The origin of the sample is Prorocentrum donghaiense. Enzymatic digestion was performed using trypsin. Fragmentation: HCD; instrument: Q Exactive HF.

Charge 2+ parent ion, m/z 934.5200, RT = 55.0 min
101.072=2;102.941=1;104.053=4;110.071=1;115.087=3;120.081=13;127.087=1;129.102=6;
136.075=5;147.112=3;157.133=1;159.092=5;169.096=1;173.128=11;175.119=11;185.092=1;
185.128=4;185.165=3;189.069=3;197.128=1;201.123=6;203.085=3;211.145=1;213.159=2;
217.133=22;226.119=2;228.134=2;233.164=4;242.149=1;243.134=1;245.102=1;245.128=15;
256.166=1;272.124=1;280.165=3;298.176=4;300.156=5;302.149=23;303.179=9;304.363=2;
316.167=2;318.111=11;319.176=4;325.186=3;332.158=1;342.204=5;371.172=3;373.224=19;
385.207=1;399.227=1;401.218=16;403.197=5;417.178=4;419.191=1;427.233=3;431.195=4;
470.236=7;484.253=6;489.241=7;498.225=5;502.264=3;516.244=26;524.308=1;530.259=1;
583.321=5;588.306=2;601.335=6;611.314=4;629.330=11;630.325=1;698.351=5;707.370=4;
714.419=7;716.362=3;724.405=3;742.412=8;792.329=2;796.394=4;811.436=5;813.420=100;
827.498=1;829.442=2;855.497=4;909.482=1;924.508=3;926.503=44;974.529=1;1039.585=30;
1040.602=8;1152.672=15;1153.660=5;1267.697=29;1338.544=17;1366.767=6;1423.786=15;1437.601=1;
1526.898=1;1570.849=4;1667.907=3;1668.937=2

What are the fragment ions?
y1 +R at 175.119, y3 +GA at 303.179, y5 +GE at 489.241, y6 +V at 588.306, y8 +PQ at 813.420, y9 +L at 926.503, y10 +L at 1039.585, y12 +DL at 1267.697, y13 +V at 1366.767, y14 +G at 1423.786, y15 +F at 1570.849, y16 +P at 1667.907, b2 +SL at 201.123, b3 +P at 298.176, b5 +FG at 502.264, b6 +V at 601.335, b7 +D at 716.362, b8 +L at 829.442, b11 +LLP at 1152.672, y8-17 at 796.394, y9-17 at 909.482, b3-18 at 280.165, b4-18 at 427.233, b5-18 at 484.253, b6-18 at 583.321, b7-18 at 698.351, b8-18 at 811.436, a2 at 173.128, internal LP at 211.145, internal PF-28 at 217.133, internal PQ at 226.119, internal QV at 228.134, internal PF at 245.128, internal GVD at 272.124, internal PFG at 302.149, internal PQV at 325.186, internal DLL at 342.204, internal GVDL at 385.207, internal PFGV at 401.218, internal FGVD at 419.191, internal PFGVD at 516.244, internal PFGVDL at 629.330, Q immonium at 101.072, F immonium at 120.081

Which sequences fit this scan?
SLPFGVDLLLPQVGEGAR (prob. 0.99)

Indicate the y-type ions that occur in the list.
y1, y3, y5, y6, y8, y9, y10, y12, y13, y14, y15 and y16.